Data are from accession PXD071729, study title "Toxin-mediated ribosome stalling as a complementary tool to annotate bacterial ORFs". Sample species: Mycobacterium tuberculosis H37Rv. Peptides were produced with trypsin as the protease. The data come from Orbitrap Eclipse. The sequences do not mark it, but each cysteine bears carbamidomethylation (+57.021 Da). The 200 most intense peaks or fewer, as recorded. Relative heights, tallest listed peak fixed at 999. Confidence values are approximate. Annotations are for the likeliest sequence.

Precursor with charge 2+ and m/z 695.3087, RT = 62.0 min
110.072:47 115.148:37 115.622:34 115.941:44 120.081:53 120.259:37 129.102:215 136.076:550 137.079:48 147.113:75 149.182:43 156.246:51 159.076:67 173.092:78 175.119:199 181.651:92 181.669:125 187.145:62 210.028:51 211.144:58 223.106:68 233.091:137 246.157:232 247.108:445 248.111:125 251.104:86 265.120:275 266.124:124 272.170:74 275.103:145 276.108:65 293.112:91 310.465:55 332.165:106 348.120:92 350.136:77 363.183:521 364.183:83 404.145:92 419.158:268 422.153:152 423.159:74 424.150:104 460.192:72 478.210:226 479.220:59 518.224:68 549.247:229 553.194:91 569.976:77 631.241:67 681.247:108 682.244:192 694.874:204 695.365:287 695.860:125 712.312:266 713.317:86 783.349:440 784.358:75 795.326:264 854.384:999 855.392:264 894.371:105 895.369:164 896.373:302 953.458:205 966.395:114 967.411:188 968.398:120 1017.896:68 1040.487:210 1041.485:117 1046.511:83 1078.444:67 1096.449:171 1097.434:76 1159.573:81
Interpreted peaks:
  136.076 imm(Y)
  137.079 imm(Y) 13C
  159.076 a2
  175.119 y1
  223.106 internal YS-CO
  233.091 internal YS-H2O
  251.104 internal YS
  350.136 b3
  363.183 y3
  364.183 y3 13C
  419.158 b4-H2O
  478.210 y4
  518.224 b5-H2O
  549.247 y5
  712.312 y6
  713.317 y6 13C
  783.349 y7
  784.358 y7 13C
  854.384 y8
  855.392 y8 13C
  953.458 y9
  1040.487 y10
  1041.485 y10 13C
Suggested sequence: ADYSVAAYAN[+0.9840]GMR (confident, 99%)
Chemical formula: C59H88N16O21S
Error: -0.2 ppm
Matched intensity: 45%
Bond coverage: 9 of 12
Organism: Mycobacterium tuberculosis
Observed mass: 1388.603 Da
Stretches of unproven order: A1-Y3, G11-M12